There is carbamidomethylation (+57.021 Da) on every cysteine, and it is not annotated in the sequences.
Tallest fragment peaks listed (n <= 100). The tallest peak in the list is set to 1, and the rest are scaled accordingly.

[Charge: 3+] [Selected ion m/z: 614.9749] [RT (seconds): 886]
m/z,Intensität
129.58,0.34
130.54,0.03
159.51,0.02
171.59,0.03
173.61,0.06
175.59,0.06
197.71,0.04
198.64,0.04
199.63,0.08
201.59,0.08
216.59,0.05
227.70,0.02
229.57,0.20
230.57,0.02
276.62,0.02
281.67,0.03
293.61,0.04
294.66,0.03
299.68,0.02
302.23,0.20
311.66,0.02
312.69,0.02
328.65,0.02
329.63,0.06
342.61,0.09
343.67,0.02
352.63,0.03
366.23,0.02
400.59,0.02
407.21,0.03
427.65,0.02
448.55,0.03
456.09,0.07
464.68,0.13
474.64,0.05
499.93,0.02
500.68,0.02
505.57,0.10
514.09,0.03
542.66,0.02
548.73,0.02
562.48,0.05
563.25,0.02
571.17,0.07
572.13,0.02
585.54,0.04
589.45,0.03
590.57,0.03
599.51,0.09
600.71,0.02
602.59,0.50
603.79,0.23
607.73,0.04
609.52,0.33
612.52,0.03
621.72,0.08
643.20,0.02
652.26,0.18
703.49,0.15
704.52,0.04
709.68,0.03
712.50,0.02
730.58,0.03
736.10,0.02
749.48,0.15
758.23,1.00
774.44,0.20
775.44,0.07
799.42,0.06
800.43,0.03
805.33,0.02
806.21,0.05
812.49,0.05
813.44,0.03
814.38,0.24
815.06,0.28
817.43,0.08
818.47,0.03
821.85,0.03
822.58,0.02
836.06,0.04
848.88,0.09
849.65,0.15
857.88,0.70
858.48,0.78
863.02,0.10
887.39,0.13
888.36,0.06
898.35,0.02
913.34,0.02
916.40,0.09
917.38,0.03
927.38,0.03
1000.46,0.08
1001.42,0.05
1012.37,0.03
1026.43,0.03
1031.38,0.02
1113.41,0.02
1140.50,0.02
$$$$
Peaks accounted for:
- 505.57: y4
- 602.59: y5 +P
- 703.49: y6 +T
- 817.43: y7 +N
- 916.40: y8 +V
- 652.26: y11^2+ +RDD
- 709.68: y12^2+ +D
- 758.23: y13^2+ +P
- 814.38: y14^2+ +L
- 857.88: y15^2+ +S
- 812.49: b7
- 464.68: b8^2+ +D
- 514.09: b9^2+ +V
- 603.79: y5 iso1
- 704.52: y6 iso1
- 813.44: b7 iso1
- 818.47: y7 iso1
- 917.38: y8 iso1
Hits: {"KSLPDRDDVNTPGSWR": 0.99}
Calculated mass: 1841.9020 Da
Precursor mass error: +0.5 ppm
Explained intensity: 40%
Cleavages seen: 11 of 15
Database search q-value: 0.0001
Species: Drosophila melanogaster

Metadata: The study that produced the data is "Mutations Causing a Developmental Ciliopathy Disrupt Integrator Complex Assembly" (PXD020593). The study's record names Drosophila melanogaster and Homo sapiens. Sample details: strain: S2. Proteolysis: trypsin. Tandem mass spectra were obtained on Orbitrap Fusion. The fragment scans are low resolution (about ±0.5 m/z).